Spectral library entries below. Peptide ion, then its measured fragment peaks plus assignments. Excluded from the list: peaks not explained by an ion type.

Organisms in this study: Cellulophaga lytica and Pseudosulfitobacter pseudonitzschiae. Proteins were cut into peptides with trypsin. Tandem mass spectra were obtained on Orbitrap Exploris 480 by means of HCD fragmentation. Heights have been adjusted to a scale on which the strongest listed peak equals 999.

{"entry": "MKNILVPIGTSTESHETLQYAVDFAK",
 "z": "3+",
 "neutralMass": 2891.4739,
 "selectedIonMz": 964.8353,
 "masses": [129.102, 147.113, 214.156, 228.135, 242.150, 260.143, 341.219, 365.219, 374.186, 459.274, 480.243, 487.270, 600.354, 650.351, 671.425, 682.401, 699.422, 813.414, 992.467, 1088.535, 1097.545, 1147.073, 1155.599, 1203.620, 1284.650],
 "heights": [285, 56, 52, 78, 53, 139, 158, 106, 145, 73, 101, 138, 128, 64, 54, 52, 330, 67, 96, 76, 999, 238, 80, 142, 60],
 "annotation": ["y1-18", "y1", "internal LQ-28", "internal NI", "internal LQ", "b2", "internal NIL", "y3", "b3", "a4", "y4", "b4", "b5", "y6", "a6", "b6-17", "b6", "y7", "y18^2+", "y20-18^2+", "y20^2+", "y21^2+", "y10", "y22^2+", "y11"]}
Conf.: high

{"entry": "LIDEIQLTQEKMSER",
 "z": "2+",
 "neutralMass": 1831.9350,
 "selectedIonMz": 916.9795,
 "masses": [175.119, 199.181, 227.176, 245.077, 342.204, 358.160, 391.196, 443.249, 471.246, 522.236, 584.331, 625.315, 650.328, 681.858, 712.393, 746.375, 779.374, 803.892, 860.435, 907.434, 907.970, 908.465, 990.470, 1008.480, 1103.562, 1121.568, 1232.596, 1249.622, 1362.702, 1606.783],
 "heights": [136, 313, 159, 215, 237, 268, 171, 136, 762, 211, 163, 129, 227, 166, 192, 225, 169, 520, 170, 368, 258, 341, 392, 976, 263, 757, 230, 999, 254, 234],
 "annotation": ["y1", "a2", "b2", "internal DE", "b3", "internal IDE", "y3", "a4", "b4", "y4", "b5", "y10^2+", "y5", "y11^2+", "b6", "y12^2+", "y6", "y13^2+", "y14^2+", "y7", "precursor-18^2+", "precursor-17^2+", "y8-18", "y8", "y9-18", "y9", "y10-17", "y10", "y11", "y13"]}
Conf.: high

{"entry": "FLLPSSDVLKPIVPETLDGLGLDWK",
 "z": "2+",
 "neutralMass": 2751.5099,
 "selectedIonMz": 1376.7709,
 "masses": [233.165, 261.159, 333.192, 387.151, 448.221, 486.220, 561.304, 599.305, 618.327, 760.387, 788.433, 831.460, 841.456, 859.455, 903.457, 972.541, 1100.641, 1190.149, 1246.682, 1310.790, 1343.682, 1409.856, 1442.756, 1652.891, 1781.011],
 "heights": [130, 350, 809, 455, 133, 487, 128, 516, 288, 215, 678, 125, 221, 640, 120, 458, 260, 589, 209, 104, 892, 361, 187, 999, 136],
 "annotation": ["a2", "b2", "y2", "internal PSSD", "y3", "internal PSSDV", "y4", "internal PSSDVL", "y5", "b7", "y7", "a8", "b8-18", "b8", "y8", "b9", "b10", "y22^2+", "y23^2+", "b12", "y12", "b13", "y13", "y15", "y16"]}
Conf.: high

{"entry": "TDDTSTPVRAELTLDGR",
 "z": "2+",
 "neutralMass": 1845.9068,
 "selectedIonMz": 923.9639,
 "masses": [175.119, 232.141, 332.109, 347.166, 605.333, 613.848, 664.369, 674.385, 707.884, 758.411, 807.412, 815.925, 874.472, 914.959, 973.464, 1173.538, 1209.666, 1286.624, 1387.686, 1500.775, 1615.787],
 "heights": [58, 999, 28, 36, 42, 39, 36, 79, 33, 810, 34, 771, 58, 275, 35, 83, 157, 26, 30, 26, 576],
 "annotation": ["y1", "y2", "b3", "y3", "y11-17^2+", "y11^2+", "y12^2+", "y6", "y13^2+", "y14^2+", "y15-17^2+", "y15^2+", "y8", "precursor-18^2+", "b9", "b11", "y11-17", "b12", "b13", "b14", "b15"]}
Conf.: high